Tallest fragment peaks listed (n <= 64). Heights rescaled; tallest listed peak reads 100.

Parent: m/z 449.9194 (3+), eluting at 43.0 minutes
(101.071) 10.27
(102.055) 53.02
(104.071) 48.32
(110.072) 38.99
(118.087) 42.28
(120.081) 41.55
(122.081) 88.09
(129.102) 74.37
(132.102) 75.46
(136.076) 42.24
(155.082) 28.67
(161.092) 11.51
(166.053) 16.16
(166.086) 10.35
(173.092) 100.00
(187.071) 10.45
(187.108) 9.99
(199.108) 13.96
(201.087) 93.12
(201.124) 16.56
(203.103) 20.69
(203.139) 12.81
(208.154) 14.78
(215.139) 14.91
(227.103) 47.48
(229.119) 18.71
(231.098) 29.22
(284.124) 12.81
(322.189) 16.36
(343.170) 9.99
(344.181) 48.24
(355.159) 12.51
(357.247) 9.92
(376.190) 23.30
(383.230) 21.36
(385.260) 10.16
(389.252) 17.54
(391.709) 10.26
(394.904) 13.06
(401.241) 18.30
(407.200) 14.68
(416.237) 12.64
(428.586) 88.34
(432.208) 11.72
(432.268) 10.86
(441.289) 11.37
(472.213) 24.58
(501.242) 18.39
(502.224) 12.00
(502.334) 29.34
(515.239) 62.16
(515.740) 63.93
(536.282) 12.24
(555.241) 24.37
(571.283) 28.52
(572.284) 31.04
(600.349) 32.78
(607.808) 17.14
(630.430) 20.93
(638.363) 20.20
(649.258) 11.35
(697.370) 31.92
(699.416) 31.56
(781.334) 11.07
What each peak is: {"y3+": 389.252, "y4+": 502.334, "y5+": 630.430, "b3+": 343.170, "b4+": 472.213, "b5+": 571.283, "y1-H2O+": 102.055, "precursor-CH4SO+++": 428.586}
Proposed peptide: REGEVM[Oxidation]KLLRT (0.90)
Mods: oxidation on M6 | Error: +1.7 ppm | Intensity explained: 15% | Bonds covered: 6 of 10 | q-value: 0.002 | Protein: Mitochondrial disaggregase (CLPB, Q9H078) | Location: 307-317

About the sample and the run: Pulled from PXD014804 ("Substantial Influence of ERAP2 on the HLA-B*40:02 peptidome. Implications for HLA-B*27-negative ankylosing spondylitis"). Sample species: Homo sapiens. Sample conditions: strain: HMy2.C1R transfected with HLA-B*40:02; material: B lymphoblastoid cells; extract: HLA class I-bound peptides (W6/32 immunoaffinity, acid elution). These peptides were analyzed without prior protease digestion. Instrument: Q Exactive, HCD.